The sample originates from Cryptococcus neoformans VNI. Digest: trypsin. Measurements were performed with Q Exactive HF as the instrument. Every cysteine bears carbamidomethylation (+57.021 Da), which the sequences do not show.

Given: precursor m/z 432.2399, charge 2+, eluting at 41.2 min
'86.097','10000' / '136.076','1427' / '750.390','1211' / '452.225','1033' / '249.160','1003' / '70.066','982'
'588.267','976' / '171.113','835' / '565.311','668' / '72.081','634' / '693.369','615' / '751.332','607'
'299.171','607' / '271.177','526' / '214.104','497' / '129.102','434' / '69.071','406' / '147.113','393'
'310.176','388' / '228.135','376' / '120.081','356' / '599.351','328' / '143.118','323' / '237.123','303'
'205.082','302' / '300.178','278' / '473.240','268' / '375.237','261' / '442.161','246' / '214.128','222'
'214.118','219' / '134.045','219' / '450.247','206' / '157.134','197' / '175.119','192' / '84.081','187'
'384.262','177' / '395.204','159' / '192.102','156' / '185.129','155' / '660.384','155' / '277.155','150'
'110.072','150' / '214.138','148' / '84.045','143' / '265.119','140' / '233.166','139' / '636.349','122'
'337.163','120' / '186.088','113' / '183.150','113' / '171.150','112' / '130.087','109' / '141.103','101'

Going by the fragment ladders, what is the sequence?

Precursor at m/z 432.2399 and 2+, hence neutral mass 862.465 Da.

y series, read from the C-terminus, starting from water plus a proton (19.018):
y1 175.119: +156.101 = R
y3 395.204: +220.085 = a gap that fits G + Y (order open)
y4 452.225: +57.021 = G
y5 565.311: +113.086 = L/I
y6 636.349: +71.038 = A
y7 693.369: +57.020 = G
y8 750.390: +57.021 = G
The last y ion falls 113.08 short of MH+, which corresponds to L/I

Here is the b series, read from the N-terminus and starting from a proton (1.007):
b2 171.113: +170.106 = a gap that fits A + V, or G + L/I (order open)
b3 228.135: +57.022 = G
b4 299.171: +71.036 = A

Partial sequence: LGGALG[gap 220.085]R. L is written for L/I.

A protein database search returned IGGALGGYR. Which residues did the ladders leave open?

220.085 Da is GY, whose residues add up to 220.085.
Peptide mass: 862.466 Da (calculated).

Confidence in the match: very high, 99%
Annotation: 86.097 = imm. L/I; 136.076 = imm. Y; 143.118 = a2; 157.134 = internal AL-CO; 171.113 = b2; 175.119 = y1; 185.129 = internal AL; 186.088 = internal GGA; 228.135 = b3; 271.177 = a4; 299.171 = b4; 395.204 = y3; 452.225 = y4; 565.311 = y5; 636.349 = y6; 693.369 = y7; 750.390 = y8